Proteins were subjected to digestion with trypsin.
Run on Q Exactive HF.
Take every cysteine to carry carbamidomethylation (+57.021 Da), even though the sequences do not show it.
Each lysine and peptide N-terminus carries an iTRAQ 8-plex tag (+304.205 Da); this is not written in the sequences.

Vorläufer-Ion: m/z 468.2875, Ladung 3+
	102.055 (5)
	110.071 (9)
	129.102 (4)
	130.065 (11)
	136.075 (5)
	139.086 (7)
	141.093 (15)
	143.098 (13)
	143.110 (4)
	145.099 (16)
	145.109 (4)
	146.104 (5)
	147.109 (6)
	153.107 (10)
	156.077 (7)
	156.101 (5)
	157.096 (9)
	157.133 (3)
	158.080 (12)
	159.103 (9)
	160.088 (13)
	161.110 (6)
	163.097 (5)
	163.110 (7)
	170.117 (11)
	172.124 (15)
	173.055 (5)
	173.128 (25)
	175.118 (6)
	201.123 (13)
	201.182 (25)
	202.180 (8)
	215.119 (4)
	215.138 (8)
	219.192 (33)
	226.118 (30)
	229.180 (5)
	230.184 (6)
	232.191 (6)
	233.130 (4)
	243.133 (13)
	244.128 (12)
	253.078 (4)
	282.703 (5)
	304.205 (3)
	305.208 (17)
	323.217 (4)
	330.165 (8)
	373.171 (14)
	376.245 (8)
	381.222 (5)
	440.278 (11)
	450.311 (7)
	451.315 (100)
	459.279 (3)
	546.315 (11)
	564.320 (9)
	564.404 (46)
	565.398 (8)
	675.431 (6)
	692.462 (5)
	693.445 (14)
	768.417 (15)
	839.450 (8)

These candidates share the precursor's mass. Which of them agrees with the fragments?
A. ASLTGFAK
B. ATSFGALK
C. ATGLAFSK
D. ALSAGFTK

The answer is B.

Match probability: 0.99
Interpreted peaks:
m/z 282.70: y2(2+)
m/z 305.21: tag ion
m/z 376.25: b1
m/z 451.32: y1
m/z 459.28: b2-18
m/z 546.32: b3-18
m/z 564.32: b3
m/z 564.40: y2
m/z 675.43: y4-17
m/z 692.46: y4
m/z 768.42: b5
m/z 839.45: b6